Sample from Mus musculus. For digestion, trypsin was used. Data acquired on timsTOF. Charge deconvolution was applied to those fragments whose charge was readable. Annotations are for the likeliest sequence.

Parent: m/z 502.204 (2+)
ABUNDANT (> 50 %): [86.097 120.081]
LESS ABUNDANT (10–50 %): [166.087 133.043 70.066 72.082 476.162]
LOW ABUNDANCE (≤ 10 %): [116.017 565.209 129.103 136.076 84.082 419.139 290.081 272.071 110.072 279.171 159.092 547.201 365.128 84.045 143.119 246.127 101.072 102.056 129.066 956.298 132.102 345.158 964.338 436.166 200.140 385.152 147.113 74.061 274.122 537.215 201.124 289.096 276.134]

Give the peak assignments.
86.097 imm(L/I), 120.081 imm(F), 166.087 y1, 133.043 imm(C(cam)), 476.162 b4-H2O, 565.209 b5, 419.139 b3-H2O, 290.081 b2, 272.071 b2-H2O, 279.171 y2, 547.201 b5-H2O, 365.128 int(C(cam)FG), 84.045 imm(E-H2O), 246.127 int(C(cam)L-CO), 101.072 int(GA-CO), 102.056 a1, 129.066 int(GA), 345.158 int(AC(cam)L), 436.166 int(C(cam)FGA), 274.122 int(C(cam)L), 537.215 a5, 289.096 int(GAC(cam)), 276.134 int(FGA)

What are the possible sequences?
EC(cam)FGAC(cam)LF, probability 0.98

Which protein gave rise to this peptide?
Clathrin heavy chain 1 (Cltc, Q68FD5), residues 1564 to 1571; number of other genes with the same peptide: 1.

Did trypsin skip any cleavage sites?
It has none.